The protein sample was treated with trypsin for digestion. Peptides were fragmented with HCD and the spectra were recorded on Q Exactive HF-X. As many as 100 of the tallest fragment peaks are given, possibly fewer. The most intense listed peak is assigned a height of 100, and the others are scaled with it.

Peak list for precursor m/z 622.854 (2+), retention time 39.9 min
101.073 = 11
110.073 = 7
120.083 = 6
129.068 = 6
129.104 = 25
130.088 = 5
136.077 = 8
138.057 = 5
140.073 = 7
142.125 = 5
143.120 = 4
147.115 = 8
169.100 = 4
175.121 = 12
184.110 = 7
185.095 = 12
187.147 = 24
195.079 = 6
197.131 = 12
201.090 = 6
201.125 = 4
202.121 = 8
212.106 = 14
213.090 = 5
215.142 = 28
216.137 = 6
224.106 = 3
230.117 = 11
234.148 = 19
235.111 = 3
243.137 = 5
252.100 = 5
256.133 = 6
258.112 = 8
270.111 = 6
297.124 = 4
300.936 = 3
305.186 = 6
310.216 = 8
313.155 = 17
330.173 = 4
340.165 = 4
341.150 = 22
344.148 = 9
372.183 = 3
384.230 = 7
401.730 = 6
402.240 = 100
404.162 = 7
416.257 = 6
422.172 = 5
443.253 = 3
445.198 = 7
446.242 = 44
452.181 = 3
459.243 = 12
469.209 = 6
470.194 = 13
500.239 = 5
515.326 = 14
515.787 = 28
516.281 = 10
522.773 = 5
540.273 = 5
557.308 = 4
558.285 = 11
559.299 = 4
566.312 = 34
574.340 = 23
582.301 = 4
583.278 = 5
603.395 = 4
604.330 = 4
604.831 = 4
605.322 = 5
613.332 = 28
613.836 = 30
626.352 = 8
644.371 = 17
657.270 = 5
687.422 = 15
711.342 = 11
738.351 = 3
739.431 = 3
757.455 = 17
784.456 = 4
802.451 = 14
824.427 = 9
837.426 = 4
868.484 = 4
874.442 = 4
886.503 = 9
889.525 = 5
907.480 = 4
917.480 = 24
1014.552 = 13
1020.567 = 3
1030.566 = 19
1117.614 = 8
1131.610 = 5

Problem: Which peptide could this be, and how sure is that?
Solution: ITLDDIKPSSR [confident]

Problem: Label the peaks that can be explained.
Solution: y1+ +R (175.121); y4+ +PSS (446.242); y5+ +K (574.340); y6+ +I (687.422); y7+ +D (802.451); y7++ (401.730); y8+ +D (917.480); y8++ (459.243); y9+ +L (1030.566); y9++ (515.787); y10+ +T (1131.610); y10++ (566.312); b2+ +IT (215.142); b4+ +LD (443.253); b5+ +D (558.285); y5-NH3+ (557.308); b2-H2O+ (197.131); b3-H2O+ (310.216); b5-H2O+ (540.273); a2+ (187.147); internal TLD (330.173); internal LDD (344.148); internal TLDD (445.198)

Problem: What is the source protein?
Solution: ATP-binding cassette domain-containing protein (KII88_06350, A0AB35G047, Leuconostoc gelidum), residues 292 to 302 (not unique: other genes encoding it, 1).

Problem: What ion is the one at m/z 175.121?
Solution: Peak m/z 175.121 -> y1+: the last residue (R), charge 1+.

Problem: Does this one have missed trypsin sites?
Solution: None.